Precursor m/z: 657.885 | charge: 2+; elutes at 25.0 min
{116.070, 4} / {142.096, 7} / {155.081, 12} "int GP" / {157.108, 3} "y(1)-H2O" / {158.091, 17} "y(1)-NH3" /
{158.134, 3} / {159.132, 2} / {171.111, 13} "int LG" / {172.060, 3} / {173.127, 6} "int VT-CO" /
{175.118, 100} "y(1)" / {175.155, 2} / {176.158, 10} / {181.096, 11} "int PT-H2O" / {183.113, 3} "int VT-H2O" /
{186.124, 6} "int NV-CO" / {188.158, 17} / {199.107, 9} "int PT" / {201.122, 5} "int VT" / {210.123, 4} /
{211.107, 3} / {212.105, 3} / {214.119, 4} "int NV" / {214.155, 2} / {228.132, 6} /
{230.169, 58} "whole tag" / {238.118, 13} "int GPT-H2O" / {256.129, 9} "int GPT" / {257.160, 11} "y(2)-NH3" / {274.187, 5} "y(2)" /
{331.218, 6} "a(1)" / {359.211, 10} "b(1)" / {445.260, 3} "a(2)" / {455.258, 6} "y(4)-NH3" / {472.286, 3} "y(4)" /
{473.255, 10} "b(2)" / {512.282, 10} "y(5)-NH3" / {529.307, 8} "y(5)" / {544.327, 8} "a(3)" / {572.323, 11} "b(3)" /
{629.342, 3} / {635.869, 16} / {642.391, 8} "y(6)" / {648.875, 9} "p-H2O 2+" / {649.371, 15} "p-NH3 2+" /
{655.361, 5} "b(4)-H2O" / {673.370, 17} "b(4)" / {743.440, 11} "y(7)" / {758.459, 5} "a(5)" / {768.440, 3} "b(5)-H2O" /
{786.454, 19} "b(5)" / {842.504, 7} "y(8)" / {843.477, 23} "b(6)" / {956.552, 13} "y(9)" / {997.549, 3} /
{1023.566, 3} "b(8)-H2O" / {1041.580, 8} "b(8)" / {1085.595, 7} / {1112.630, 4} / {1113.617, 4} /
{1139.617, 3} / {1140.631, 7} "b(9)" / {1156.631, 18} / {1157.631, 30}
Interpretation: (tmt)-ENVTLGPTVR (almost certain)
Chemical formula: C54[13C]4H100N15[15N]O18
Intensity explained: 77%
Backbone bonds with an ion: 8 of 9
From protein: Ribosomal protein (HaLaN_06553, A0A699Z6L1)
Precursor neutral mass: 1313.755 Da
Order taken from the database: P7-T8

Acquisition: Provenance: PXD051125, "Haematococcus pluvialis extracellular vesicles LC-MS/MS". Recorded for this sample: organism: Haematococcus pluvialis; material: extracellular vesicles from culture medium; treatment: high light (350 µmol/m2/s) and sodium acetate (45 mM) stress; extract: exosome protein extraction kit, tryptic peptides; method: TMT labelling, HPLC fractionation, LC-MS/MS. Protease for the digest: trypsin.